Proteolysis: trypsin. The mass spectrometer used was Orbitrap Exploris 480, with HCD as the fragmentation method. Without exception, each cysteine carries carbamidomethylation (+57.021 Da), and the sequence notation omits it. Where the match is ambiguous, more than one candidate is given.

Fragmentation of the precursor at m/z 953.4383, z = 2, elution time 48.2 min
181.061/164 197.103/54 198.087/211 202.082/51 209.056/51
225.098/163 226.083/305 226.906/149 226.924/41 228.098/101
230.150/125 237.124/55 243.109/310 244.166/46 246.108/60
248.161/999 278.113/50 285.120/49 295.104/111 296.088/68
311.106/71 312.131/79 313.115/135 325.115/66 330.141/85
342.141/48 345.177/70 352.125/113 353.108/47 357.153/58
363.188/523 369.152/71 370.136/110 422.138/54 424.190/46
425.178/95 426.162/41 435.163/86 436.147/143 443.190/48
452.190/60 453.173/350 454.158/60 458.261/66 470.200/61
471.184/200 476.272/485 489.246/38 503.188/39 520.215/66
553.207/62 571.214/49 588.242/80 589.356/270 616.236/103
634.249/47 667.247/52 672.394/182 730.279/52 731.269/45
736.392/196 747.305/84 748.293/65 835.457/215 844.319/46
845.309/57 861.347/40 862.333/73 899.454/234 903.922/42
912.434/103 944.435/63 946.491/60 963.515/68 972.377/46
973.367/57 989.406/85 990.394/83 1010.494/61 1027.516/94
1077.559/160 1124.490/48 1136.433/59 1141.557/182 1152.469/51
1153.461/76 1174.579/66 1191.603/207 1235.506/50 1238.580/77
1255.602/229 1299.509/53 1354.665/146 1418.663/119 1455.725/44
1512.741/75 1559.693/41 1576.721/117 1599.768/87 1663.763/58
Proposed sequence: QNSGTYNNQYM(ox)ILDTK [0.99]
PTMs: oxidation on M11
Calculated mass: 1904.8574 Da
Precursor mass error: +2.4 ppm
Share of listed intensity explained: 70%
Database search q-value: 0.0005
Order not fixed by the main ion series: Q1-N2, G4-T5, T15-K16
Ions assigned: y2 at 248.161, y3 at 363.188, y4 at 476.272, b2 at 243.109, b2-NH3 at 226.083, y5 at 589.356, y7 at 899.454, y10 at 1255.602, y7-CH4SO at 835.457, y10-CH4SO at 1191.603, b5-NH3 at 471.184, y6 at 736.392, y6-CH4SO at 672.394, y9 at 1141.557, b2-H2O at 225.098, y9-CH4SO at 1077.559, y11-CH4SO at 1354.665, b3-NH3 at 313.115, y2-H2O at 230.150, y11 at 1418.663, y13 at 1576.721, b4-NH3 at 370.136, SGT-H2O internal at 228.098, y8 at 1027.516, y14-CH4SO at 1599.768, b3 at 330.141, b9-H2O at 989.406, b7-H2O at 747.305, b9-NH3 at 990.394, b3-H2O at 312.131, y10-NH3 at 1238.580, b10-NH3 at 1153.461, y13-CH4SO at 1512.741, b8-NH3 at 862.333, YM(ox) internal at 311.106, b4-H2O at 369.152, y3-H2O at 345.177, y8-CH4SO at 963.515, YNNQ internal at 520.215, y4-H2O at 458.261, b7-NH3 at 748.293, p-H2O²⁺ at 944.435, NQYM(ox) internal at 553.207, b5-H2O at 470.200, y8-NH3 at 1010.494, SGT internal at 246.108, NNQ internal at 357.153, y14 at 1663.763, b11-H2O at 1299.509, b10-H2O at 1152.469, NS internal at 202.082, YN internal at 278.113, b6-NH3 at 634.249, YM(ox)I internal at 424.190, y13-NH3 at 1559.693, b8-H2O at 861.347